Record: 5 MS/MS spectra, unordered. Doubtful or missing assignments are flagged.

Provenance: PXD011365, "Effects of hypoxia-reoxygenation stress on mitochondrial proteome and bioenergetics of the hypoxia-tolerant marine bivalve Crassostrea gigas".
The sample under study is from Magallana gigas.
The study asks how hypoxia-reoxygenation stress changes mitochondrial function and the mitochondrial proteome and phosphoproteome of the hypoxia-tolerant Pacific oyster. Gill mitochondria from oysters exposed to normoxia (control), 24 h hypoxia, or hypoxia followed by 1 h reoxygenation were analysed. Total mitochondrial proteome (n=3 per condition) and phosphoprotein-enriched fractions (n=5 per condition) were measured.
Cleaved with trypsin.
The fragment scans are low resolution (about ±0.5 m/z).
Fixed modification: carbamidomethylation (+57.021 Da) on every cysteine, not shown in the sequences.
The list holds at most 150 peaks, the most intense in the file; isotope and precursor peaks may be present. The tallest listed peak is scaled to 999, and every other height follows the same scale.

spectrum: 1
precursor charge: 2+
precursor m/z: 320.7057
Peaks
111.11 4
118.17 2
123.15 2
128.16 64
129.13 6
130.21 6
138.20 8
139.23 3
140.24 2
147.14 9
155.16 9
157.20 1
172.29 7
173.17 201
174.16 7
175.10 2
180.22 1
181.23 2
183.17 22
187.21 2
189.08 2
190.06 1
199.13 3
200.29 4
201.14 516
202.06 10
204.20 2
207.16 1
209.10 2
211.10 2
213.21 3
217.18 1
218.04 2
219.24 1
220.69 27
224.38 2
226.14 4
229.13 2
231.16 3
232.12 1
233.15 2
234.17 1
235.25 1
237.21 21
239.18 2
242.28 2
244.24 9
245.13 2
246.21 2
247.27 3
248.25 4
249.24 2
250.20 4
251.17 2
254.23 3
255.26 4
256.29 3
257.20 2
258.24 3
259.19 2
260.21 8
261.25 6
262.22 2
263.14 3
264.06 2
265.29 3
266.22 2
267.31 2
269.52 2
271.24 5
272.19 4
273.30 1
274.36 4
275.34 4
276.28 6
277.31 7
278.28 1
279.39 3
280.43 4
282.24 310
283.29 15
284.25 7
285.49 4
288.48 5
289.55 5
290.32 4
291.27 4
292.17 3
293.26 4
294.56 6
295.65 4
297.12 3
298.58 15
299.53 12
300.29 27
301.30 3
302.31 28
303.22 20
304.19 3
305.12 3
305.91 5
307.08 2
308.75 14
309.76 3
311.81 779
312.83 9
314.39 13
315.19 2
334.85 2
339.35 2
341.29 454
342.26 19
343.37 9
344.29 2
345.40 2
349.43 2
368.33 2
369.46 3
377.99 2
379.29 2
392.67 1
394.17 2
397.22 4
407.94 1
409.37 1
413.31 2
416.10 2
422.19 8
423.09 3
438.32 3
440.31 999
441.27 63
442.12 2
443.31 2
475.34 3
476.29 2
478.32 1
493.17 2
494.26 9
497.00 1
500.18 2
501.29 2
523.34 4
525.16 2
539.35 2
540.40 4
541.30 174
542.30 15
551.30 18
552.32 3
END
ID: unassigned
Measured neutral mass: 639.397 Da

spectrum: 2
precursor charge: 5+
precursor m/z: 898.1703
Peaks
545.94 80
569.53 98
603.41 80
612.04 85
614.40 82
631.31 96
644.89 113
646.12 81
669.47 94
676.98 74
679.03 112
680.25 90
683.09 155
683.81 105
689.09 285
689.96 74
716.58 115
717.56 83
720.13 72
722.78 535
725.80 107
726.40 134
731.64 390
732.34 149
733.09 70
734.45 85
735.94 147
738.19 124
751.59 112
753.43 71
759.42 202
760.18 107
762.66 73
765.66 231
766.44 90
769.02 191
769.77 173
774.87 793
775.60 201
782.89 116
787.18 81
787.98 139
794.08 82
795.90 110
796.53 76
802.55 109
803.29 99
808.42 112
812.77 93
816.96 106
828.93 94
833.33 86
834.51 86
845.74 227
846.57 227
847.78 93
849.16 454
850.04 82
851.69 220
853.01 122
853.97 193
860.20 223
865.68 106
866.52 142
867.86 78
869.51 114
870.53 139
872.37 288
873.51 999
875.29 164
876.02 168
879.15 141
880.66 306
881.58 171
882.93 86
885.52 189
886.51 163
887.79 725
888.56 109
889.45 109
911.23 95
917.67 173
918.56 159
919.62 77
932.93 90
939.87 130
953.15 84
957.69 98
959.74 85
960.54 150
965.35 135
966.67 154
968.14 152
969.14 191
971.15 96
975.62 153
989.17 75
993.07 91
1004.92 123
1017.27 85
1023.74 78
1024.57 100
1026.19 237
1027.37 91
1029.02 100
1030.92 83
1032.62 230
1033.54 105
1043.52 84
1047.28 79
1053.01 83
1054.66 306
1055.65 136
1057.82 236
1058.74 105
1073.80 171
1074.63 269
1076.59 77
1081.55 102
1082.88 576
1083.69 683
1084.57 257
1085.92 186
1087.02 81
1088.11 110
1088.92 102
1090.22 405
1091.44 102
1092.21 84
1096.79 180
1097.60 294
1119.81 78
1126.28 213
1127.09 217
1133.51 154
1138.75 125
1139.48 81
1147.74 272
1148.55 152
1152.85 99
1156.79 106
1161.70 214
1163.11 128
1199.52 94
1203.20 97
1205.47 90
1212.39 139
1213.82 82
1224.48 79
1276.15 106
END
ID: none found
Measured neutral mass: 4485.815 Da

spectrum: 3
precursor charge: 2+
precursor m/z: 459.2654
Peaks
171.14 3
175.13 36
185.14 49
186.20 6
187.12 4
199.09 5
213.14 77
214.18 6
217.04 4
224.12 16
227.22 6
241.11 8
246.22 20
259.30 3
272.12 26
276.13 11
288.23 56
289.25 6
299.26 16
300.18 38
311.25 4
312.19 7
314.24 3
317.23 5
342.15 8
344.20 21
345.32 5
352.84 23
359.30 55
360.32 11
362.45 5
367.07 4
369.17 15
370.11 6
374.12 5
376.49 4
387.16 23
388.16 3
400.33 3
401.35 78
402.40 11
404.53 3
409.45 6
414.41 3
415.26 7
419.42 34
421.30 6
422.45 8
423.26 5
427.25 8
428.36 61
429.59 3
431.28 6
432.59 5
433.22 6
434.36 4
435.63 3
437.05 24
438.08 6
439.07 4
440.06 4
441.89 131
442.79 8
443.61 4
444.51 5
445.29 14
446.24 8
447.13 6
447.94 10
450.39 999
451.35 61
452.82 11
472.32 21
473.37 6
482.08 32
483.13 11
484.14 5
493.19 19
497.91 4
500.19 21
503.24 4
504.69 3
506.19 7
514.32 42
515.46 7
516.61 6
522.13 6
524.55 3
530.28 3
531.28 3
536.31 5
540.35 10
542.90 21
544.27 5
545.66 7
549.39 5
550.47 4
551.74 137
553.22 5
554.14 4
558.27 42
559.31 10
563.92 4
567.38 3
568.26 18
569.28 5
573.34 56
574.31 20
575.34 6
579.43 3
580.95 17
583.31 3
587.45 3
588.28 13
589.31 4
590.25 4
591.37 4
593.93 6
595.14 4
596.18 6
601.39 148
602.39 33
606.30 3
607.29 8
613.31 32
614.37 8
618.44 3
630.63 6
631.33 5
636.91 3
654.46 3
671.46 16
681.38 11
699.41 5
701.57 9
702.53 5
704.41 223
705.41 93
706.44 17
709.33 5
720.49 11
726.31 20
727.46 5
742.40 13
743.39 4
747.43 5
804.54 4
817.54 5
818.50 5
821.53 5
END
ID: VNMTIALR (strong)
PTMs: none; Formula: C39H72N12O11S; Calculated monoisotopic mass: 916.5164 Da; Intensity explained: 47%; Measured neutral mass: 916.516 Da
Explained peaks:
175.13: y1
288.23: y2
352.84: y6 2+
359.30: y3
360.32: y3 13C
450.39: precursor-H2O 2+
472.32: y4
473.37: y4 13C
573.34: y5
574.31: y5 13C
613.31: b6-NH3
614.37: b6-NH3 13C
704.41: y6
705.41: y6 13C

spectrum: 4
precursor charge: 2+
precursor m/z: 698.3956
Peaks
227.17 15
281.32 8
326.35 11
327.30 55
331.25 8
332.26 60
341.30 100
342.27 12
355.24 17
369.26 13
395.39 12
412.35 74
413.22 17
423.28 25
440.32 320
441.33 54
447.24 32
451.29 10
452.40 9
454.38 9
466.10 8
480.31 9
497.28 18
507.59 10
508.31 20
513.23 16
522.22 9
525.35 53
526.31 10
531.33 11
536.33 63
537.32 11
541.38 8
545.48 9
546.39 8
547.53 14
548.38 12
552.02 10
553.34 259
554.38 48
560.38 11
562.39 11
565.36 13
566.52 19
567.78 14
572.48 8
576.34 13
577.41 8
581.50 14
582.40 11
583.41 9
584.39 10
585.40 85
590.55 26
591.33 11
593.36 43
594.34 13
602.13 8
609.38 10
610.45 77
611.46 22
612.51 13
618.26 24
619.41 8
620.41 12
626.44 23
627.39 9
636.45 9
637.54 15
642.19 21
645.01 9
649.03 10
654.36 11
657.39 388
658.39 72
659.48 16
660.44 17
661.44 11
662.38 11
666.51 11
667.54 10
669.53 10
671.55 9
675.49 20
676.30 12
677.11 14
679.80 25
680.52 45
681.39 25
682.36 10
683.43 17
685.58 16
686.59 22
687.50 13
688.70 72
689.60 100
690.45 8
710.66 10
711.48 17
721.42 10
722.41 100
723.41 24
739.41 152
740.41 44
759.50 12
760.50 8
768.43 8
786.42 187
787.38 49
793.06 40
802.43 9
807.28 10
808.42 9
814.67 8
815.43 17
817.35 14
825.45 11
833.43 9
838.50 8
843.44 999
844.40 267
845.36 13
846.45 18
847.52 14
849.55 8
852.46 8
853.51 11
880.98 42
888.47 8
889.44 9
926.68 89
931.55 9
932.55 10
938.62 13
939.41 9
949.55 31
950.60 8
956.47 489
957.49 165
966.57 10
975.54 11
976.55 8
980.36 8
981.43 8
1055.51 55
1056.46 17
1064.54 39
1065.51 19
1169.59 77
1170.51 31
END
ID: no peptide assigned
Measured neutral mass: 1394.777 Da

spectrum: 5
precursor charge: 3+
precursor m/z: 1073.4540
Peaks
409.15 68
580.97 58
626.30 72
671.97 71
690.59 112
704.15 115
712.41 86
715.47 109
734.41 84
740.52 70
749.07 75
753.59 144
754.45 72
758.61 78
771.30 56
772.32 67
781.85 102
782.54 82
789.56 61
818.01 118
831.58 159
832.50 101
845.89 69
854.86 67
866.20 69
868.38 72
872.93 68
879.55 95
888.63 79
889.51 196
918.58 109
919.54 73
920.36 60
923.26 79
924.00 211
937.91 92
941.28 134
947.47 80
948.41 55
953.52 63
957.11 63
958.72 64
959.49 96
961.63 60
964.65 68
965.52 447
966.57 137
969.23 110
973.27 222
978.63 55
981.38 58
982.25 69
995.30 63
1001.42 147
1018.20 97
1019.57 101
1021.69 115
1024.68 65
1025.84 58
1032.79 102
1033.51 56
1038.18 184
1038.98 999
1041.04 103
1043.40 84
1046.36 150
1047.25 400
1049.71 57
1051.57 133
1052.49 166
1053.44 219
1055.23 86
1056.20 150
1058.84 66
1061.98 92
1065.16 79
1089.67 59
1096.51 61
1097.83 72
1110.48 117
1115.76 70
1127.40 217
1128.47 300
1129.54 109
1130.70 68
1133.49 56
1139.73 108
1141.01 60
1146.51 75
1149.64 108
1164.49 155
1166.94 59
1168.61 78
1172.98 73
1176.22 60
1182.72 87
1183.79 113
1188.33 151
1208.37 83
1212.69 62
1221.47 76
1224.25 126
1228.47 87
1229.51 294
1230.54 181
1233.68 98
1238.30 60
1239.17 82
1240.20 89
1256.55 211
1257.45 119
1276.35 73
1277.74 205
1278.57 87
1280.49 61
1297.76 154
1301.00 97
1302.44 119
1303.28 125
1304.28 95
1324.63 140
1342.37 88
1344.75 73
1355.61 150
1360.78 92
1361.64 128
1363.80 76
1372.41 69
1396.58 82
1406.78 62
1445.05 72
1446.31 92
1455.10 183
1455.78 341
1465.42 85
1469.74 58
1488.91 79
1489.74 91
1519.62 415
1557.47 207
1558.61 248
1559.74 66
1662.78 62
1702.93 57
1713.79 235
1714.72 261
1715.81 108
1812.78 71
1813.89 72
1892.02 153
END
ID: unidentified
Measured neutral mass: 3217.340 Da